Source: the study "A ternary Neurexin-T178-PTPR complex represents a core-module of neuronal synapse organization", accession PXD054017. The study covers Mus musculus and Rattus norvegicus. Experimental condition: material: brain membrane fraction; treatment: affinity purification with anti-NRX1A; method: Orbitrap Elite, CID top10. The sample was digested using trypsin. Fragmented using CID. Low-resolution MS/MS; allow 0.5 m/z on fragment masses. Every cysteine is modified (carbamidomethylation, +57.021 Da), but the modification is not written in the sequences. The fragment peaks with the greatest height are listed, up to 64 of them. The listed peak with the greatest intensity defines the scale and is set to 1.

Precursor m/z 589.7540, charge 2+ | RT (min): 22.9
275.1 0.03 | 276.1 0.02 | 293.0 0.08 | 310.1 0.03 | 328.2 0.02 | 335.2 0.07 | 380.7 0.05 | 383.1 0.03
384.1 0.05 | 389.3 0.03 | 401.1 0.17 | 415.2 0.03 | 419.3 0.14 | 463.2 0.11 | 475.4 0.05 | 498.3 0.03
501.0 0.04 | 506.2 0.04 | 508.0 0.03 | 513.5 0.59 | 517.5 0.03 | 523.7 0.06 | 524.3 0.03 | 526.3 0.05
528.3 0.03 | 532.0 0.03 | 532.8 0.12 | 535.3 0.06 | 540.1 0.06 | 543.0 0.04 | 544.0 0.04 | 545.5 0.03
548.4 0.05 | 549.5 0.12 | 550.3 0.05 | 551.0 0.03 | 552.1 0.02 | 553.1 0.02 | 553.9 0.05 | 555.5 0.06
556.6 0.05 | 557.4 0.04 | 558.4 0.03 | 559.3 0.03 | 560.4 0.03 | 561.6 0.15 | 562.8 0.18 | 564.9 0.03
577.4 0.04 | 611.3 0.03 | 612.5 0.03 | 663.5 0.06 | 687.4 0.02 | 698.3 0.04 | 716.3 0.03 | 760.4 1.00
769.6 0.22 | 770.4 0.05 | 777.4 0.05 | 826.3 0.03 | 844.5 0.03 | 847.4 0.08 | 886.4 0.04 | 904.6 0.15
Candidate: GGCGSPSLQCR - 99%
PTMs: only the fixed ones; Formula: C44H75N17O17S2; Monoisotopic mass: 1177.4968 Da; Precursor error: -2.9 ppm; Matched intensity: 46%; Protein: Inactive tyrosine-protein kinase PRAG1 (Prag1, Q571I4); Protein positions: 881-891; Measured neutral mass: 1177.493 Da
Peaks accounted for: b3 275.1, y2 335.2, b5-H2O 401.1, b5 419.3, y3 463.2, b6-H2O 498.3, y9++ 532.8, y4-NH3 559.3, y10++ 561.6, y5 663.5, b8-H2O 698.3, b8 716.3, y6 760.4, b9-H2O 826.3, b9 844.5, y7 847.4, y8-H2O 886.4, y8 904.6